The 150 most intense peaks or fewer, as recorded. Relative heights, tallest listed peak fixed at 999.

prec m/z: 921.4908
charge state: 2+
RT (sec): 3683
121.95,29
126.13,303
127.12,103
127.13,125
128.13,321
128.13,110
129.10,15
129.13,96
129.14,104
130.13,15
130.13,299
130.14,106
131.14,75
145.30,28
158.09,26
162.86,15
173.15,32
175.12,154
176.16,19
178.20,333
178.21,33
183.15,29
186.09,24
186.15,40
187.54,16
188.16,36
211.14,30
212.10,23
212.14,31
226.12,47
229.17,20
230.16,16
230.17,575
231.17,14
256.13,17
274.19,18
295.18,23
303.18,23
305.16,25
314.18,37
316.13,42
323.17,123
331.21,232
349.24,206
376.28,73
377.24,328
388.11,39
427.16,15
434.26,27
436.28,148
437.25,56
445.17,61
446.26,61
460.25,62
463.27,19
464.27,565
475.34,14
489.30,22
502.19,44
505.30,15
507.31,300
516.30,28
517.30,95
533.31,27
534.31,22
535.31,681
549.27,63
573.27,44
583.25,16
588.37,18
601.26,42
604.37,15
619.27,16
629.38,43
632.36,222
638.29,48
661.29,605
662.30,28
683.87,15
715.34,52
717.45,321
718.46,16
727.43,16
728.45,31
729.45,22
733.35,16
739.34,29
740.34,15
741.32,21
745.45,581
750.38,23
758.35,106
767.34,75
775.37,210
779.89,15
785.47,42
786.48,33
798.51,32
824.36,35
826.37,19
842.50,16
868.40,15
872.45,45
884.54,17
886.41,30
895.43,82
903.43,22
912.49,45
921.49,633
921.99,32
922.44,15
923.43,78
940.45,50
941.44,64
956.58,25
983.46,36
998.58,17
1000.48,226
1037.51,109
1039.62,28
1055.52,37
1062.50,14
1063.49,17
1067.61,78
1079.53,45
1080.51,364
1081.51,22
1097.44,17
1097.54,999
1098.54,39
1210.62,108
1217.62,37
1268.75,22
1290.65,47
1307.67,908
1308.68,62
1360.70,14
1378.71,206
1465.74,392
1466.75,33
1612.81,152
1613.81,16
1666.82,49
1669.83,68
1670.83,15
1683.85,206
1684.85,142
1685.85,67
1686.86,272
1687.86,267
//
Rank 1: (tmt)-FSAPLPPQPW(diox)EGVR
Certainty: strong
Explained intensity: 78%; Backbone bonds with an ion: 12 of 13; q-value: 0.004; Neutral mass: 1840.967 Da; Order not shown by the fragments: P9-W10
Peak labels: 175.12 y1, 274.19 y2, 331.21 y3, 460.25 y4, 775.37 y6, 903.43 y7, 1000.48 y8, 1097.54 y9, 549.27 y9(2+), 1210.62 y10, 1307.67 y11, 1378.71 y12, 1465.74 y13, 377.24 b1, 464.27 b2, 535.31 b3, 632.36 b4, 745.45 b5, 842.50 b6, 1067.61 b8, 158.09 y1-NH3, 314.18 y3-NH3, 661.29 y5-NH3, 758.35 y6-NH3, 886.41 y7-NH3, 983.46 y8-NH3, 1079.53 y9-H2O, 1080.51 y9-NH3, 1290.65 y11-NH3, 1360.70 y12-H2O, 446.26 b2-H2O, 517.30 b3-H2O, 727.43 b5-H2O, 349.24 a1, 436.28 a2, 507.31 a3, 604.37 a4, 717.45 a5, 1039.62 a8, 912.49 precursor-H2O(2+), 921.49 precursor(2+), 183.15 internal-PL-CO, 211.14 internal-PL, 226.12 internal-PQ, 256.13 internal-SAP, 316.13 internal-PW(diox), 323.17 internal-PPQ, 427.16 internal-PW(diox)E-H2O, 445.17 internal-PW(diox)E, 502.19 internal-PW(diox)EG, 533.31 internal-PLPPQ, 601.26 internal-PW(diox)EGV, 638.29 internal-PPQPW(diox), 767.34 internal-PPQPW(diox)E, 230.17 whole tag, 126.13 tag reporter, 127.12 tag reporter, 127.13 tag reporter, 128.13 tag reporter, 128.13 tag reporter, 129.13 tag reporter, 129.14 tag reporter, 130.13 tag reporter, 130.13 tag reporter, 130.14 tag reporter, 131.14 tag reporter, 231.17 whole tag isotope, 662.30 y5-NH3 isotope, 718.46 a5 isotope, 921.99 precursor(2+) isotope, 1081.51 y9-NH3 isotope, 1098.54 y9 isotope, 1308.68 y11 isotope, 1466.75 y13 isotope

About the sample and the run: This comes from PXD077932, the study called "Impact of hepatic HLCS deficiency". Material from Mus musculus was analysed. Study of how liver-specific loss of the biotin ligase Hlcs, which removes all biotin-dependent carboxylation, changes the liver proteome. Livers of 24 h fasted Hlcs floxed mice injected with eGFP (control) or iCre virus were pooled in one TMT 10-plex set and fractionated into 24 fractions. Experimental condition: run type: fraction series; material: liver; genotype: Hlcs floxed; time: 24 h fasted; tmt mix: eGFP-injected control and iCre-injected Hlcs liver knockout; fraction: 8. The digestion used trypsin. The instrument was Orbitrap Fusion Lumos, and the fragmentation method was HCD.